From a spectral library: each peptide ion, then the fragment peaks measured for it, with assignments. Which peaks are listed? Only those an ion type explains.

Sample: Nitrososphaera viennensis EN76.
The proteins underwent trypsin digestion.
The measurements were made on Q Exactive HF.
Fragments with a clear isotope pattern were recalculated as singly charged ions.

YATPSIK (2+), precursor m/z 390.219
70.0657|1.00 <P immonium>
74.0606|0.01 <T immonium>
84.0813|0.17 <K-NH3 immonium>
86.0969|0.07 <L/I immonium>
101.1077|0.01 <K immonium>
129.1024|0.23 <y1-H2O>
130.0864|0.14 <y1-NH3>
136.0758|0.49 <Y immonium>
147.1128|0.21 <y1>
185.0923|0.01 <PS internal>
199.1078|0.15 <TP internal>
207.1129|0.11 <a2>
222.6449|0.01 <y4²⁺>
235.1080|0.06 <b2>
260.1968|0.02 <y2>
347.2293|0.02 <y3>
426.2719|0.02 <y4-H2O>
444.2812|0.09 <y4>
527.3193|0.02 <y5-H2O>
545.3291|0.06 <y5>
598.3551|0.04 <y6-H2O>
616.3659|0.07 <y6>
Reliability: firm

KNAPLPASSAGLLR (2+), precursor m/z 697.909
101.1077|0.07 <a1>
141.1024|0.01 <AP-CO internal>
158.0924|0.02 <y1-NH3>
169.0971|0.04 <AP internal>
175.1190|0.05 <y1>
183.1493|0.05 <PL-CO internal>
186.0873|0.02 <NA internal>
211.1441|0.05 <PL internal>
225.1349|0.02 <b2-H2O>
226.1185|0.07 <b2-NH3>
243.1452|0.06 <b2>
282.1812|0.02 <APL internal>
283.1399|0.04 <NAP internal>
286.1873|0.02 <a3>
296.1717|0.11 <b3-H2O>
297.1558|0.10 <b3-NH3>
314.1822|0.17 <b3>
394.2076|0.02 <b4-NH3>
396.2253|0.01 <NAPL internal>
411.2338|0.01 <b4>
496.3233|0.05 <a5>
506.3081|0.01 <b5-H2O>
507.2921|0.05 <b5-NH3>
524.3192|0.11 <b5>
616.3790|0.03 <y6>
688.9032|0.01 <precursor-H2O²⁺>
692.4062|0.01 <b7>
703.4086|0.07 <y7>
774.4470|0.05 <y8>
854.4762|0.03 <y9-NH3>
871.4992|1.00 <y9>
984.5827|0.11 <y10>
1064.6167|0.01 <y11-NH3>
1081.6365|0.94 <y11>
1152.6736|0.32 <y12>
1249.6956|0.02 <y13-NH3>
1266.7168|0.22 <y13>
1394.8103|0.92 <precursor>
Reliability: firm

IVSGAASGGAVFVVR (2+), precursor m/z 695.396
145.0605|0.06 <SG internal>
175.1185|0.09 <y1>
185.1647|0.63 <a2>
187.1077|0.03 <VS internal>
213.1596|0.30 <b2>
216.0978|0.24 <SGA internal>
287.1350|0.12 <SGAA internal>
300.1910|0.39 <b3>
315.1660|0.10 <VSGA internal>
373.2562|0.05 <y3>
400.2548|0.05 <a5>
428.2512|0.05 <b5>
520.3231|0.11 <y4>
619.3924|0.07 <y5>
747.4471|0.16 <y7>
804.4720|0.55 <y8>
891.5037|0.88 <y9>
962.5413|0.61 <y10>
1033.5780|0.17 <y11>
1090.5991|0.29 <y12>
1177.6327|1.00 <y13>
Reliability: firm

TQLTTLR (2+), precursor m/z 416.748
74.0604|0.18 <a1>
84.0447|0.04 <Q-NH3 immonium>
86.0968|1.00 <L/I immonium>
112.0871|0.04 <R-NH3 immonium>
158.0919|0.06 <y1-NH3>
175.1187|0.30 <y1>
230.1132|0.13 <b2>
389.2492|0.06 <y3>
490.2973|0.16 <y4>
603.3803|0.29 <y5>
714.4133|0.04 <y6-NH3>
Reliability: good